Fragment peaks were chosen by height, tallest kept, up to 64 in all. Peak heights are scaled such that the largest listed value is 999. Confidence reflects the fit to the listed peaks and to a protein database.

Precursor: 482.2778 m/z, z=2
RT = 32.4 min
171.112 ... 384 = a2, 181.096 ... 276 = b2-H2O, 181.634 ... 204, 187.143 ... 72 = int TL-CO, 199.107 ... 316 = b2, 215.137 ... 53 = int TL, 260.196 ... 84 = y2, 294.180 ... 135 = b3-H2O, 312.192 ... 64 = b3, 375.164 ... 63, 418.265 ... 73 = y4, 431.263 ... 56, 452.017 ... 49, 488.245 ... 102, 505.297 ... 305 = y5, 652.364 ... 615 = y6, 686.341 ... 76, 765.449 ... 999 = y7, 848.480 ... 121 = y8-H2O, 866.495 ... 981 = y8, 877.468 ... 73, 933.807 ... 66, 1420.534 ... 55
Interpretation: PTLFSGTIK
Estimated confidence: 0.99
Modifications: none
Explained intensity: 86%
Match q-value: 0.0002
Source protein: ATP-dependent bile acid permease (YBT1, P32386)
Position in protein: 1465-1473
Protein's organism: Saccharomyces cerevisiae
Observed mass: 962.541 Da
Specificity: one end was not made by the enzyme
Residues the ladder does not order: G6-T7, I8-K9

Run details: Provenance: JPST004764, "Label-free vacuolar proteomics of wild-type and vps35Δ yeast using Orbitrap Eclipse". Derived from Saccharomyces cerevisiae. The enzyme used for digestion was trypsin. MS2 spectra: HCD, acquired on Orbitrap Eclipse.